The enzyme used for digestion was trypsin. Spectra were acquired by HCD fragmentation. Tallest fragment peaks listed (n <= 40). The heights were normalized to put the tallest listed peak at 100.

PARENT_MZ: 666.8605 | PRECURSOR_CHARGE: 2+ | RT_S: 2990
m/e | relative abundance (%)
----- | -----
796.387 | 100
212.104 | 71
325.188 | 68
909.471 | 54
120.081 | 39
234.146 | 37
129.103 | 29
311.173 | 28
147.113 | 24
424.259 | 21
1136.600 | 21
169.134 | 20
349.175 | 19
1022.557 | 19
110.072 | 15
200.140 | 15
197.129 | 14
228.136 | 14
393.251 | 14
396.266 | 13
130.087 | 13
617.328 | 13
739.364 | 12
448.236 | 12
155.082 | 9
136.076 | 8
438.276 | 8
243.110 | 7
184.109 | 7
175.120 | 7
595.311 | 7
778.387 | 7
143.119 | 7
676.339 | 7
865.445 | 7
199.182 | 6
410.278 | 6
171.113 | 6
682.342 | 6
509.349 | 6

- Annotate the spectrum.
  y8 796.39; internal PN 212.10; internal PNL 325.19; y9 909.47; imm(F) 120.08; y2 234.15; y1-H2O 129.10; b3 311.17; y1 147.11; b4 424.26; y11 1136.60; a2 169.13; y3 349.18; y10 1022.56; internal NL-CO 200.14; b2 197.13; internal NL 228.14; y1-NH3 130.09; y12++ 617.33; y7 739.36; internal PNLI 438.28; internal PN-CO 184.11; y5 595.31; internal IG-CO 143.12; internal IG 171.11; y6 682.34

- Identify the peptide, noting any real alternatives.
  VPNLIGGSFVDSK
Posterior probability: 0.99
Alternatives: none close

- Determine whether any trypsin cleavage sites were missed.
  No.

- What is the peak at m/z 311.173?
  m/z 311.173, ion b3, the first 3 residues (VPN), charge 1+.

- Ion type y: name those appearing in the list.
  y1, y2, y3, y5, y6, y7, y8, y9, y10, y11 and y12.